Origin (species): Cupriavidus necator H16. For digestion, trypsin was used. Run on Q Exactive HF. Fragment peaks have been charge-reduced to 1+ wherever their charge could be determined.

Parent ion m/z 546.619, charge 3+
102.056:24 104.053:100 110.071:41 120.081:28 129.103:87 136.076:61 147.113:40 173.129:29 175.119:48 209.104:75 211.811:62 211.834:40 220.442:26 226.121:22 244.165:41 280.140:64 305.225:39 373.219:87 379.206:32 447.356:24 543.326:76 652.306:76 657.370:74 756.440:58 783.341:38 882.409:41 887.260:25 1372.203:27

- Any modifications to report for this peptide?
  No reportable modification.

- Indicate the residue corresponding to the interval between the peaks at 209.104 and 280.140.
  Measured gap 71.036 versus residue mass 71.037: a match to alanine (A).

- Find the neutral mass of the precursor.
  Subtract 1.00728 from the m/z and multiply the result by 3: 1636.835 Da.

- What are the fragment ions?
  175.119 (y1) | 373.219 (y3) | 543.326 (y5) | 657.370 (y6) | 756.440 (y7) | 209.104 (b2) | 280.140 (b3) | 379.206 (b4) | 652.306 (b7) | 783.341 (b8) | 882.409 (b9) | 104.053 (immonium M) | 110.071 (immonium H)

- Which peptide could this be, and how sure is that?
  1. AHAVGTDMVVNGLPTR (prob. 99%)

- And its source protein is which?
  Uncharacterized protein (H16_A0980, Q0KCZ8), residues 43 to 58 (other genes whose proteins hold it: 1).

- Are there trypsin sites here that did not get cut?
  None were missed.